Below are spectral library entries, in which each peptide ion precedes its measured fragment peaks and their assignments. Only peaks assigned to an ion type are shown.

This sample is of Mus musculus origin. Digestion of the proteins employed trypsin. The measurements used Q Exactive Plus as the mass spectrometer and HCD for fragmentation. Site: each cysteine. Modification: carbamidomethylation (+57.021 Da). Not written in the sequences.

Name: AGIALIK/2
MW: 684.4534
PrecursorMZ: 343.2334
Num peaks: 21
84.081 32 K-NH3 immonium
86.097 100 L/I immonium
101.071 7 a2
129.066 4 b2
129.102 40 y1-H2O
130.086 35 y1-NH3
147.112 51 y1
157.133 7 int IA-CO
185.128 12 int IA
214.154 7 a3
224.138 8 b3-H2O
242.185 5 y2-H2O
260.196 36 y2
295.175 19 b4-H2O
298.211 4 int IAL
334.227 26 precursor-H2O^2+
373.280 12 y3
408.259 29 b5-H2O
444.316 27 y4
521.342 4 b6-H2O
557.399 3 y5
Match confidence: 99%